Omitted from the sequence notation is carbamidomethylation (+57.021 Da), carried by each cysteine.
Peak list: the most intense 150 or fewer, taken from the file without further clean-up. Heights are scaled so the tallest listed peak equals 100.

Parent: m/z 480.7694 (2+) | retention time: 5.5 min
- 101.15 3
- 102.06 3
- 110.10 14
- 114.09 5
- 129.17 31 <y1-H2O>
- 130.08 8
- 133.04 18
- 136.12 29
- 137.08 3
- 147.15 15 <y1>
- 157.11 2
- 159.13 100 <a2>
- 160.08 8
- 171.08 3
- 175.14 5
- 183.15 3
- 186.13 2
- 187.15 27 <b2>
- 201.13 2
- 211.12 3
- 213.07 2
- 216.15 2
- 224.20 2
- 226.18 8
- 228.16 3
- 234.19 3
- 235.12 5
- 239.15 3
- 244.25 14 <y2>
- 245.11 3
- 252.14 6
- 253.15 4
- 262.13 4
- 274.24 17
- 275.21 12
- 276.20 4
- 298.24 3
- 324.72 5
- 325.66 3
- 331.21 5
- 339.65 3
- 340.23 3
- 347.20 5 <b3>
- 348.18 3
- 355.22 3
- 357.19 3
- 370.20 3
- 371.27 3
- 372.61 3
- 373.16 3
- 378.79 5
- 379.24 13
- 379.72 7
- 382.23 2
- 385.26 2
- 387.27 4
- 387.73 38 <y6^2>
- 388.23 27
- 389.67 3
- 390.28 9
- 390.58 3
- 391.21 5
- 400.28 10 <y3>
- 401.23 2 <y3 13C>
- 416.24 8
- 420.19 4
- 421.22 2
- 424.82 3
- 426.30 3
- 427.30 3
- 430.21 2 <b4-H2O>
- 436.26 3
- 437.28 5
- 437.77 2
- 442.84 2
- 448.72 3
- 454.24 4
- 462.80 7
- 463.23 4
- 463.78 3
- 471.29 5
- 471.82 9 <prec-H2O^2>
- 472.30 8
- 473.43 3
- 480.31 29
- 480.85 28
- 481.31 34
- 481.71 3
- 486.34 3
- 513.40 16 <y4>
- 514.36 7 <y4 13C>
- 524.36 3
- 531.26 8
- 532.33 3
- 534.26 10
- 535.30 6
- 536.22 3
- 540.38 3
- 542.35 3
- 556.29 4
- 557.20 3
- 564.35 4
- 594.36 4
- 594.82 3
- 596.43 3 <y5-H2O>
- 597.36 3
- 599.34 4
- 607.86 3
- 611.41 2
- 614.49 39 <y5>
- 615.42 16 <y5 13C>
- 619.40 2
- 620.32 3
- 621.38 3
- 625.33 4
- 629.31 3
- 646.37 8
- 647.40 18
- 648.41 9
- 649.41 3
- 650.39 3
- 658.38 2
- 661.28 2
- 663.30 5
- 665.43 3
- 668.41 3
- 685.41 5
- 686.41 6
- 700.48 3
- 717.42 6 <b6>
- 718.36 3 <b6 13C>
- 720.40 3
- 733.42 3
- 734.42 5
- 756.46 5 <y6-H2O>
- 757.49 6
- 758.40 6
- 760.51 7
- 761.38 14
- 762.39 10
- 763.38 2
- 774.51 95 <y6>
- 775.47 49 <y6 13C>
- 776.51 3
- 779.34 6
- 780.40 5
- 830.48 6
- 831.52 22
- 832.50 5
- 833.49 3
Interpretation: SVCTLRPK
Chance of being right: 0.99
Monoisotopic mass: 959.5222 Da
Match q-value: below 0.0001
Protein: 3-dehydroquinate dehydratase (aroD, A9A234)
Protein positions: 57-64
Organism: Nitrosopumilus maritimus
Observed mass: 959.524 Da

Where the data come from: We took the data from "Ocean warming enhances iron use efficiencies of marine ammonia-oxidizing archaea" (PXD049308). Source species: Nitrosopumilus maritimus SCM1. Conditions of this sample: strain: SCM1; material: whole cells; medium: trace metal clean medium with 1 mM ammonia. Enzyme: trypsin. For these measurements the instrument was Orbitrap Fusion. Fragments were measured at unit resolution, so match them within 0.5 m/z.